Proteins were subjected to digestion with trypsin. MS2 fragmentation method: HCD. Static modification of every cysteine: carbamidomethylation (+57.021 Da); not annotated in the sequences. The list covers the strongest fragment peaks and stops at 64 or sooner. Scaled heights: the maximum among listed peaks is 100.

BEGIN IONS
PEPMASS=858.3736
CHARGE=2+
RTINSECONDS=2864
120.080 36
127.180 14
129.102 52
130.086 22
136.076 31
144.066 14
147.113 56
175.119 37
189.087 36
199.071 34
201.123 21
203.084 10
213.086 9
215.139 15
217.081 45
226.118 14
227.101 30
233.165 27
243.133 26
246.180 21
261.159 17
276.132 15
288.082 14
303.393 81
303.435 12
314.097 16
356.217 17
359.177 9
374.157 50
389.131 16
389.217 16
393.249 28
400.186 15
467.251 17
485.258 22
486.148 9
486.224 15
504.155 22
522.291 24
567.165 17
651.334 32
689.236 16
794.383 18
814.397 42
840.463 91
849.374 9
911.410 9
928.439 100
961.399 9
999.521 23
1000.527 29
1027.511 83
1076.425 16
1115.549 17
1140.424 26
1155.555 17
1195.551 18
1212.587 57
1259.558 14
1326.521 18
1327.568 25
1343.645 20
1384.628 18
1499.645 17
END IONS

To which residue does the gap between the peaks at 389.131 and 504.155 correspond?
Gap 115.024: aspartate (D), residue mass 115.027.

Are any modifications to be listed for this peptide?
Modifications to report: none.

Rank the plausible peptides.
#1 DTDGDGQVNYEEFVK [confident]

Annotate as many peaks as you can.
- y1, 147.113
- y2, 246.180
- y3, 393.249
- y4, 522.291
- y5, 651.334
- y6, 814.397
- y7, 928.439
- y8, 1027.511
- y9, 1155.555
- y10, 1212.587
- y12, 1384.628
- y13, 1499.645
- b2, 217.081
- b4, 389.131
- b5, 504.155
- b7, 689.236
- y1-H2O, 129.102
- y1-NH3, 130.086
- y7-NH3, 911.410
- y10-NH3, 1195.551
- b2-H2O, 199.071
- b3-H2O, 314.097
- b5-H2O, 486.148
- a2, 189.087
- precursor-H2O^2, 849.374
- int DGD, 288.082
- Imm-F, 120.080
- Imm-Y, 136.076

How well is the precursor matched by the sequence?
The calculated m/z equals 858.3734; accordingly, the error equals +0.2 ppm.

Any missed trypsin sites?
The peptide contains none.

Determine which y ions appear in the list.
y1, y2, y3, y4, y5, y6, y7, y8, y9, y10, y12 and y13.

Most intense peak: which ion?
The peak at m/z 928.439 comes from y7, that is, the last 7 residues (NYEEFVK), charge 1+.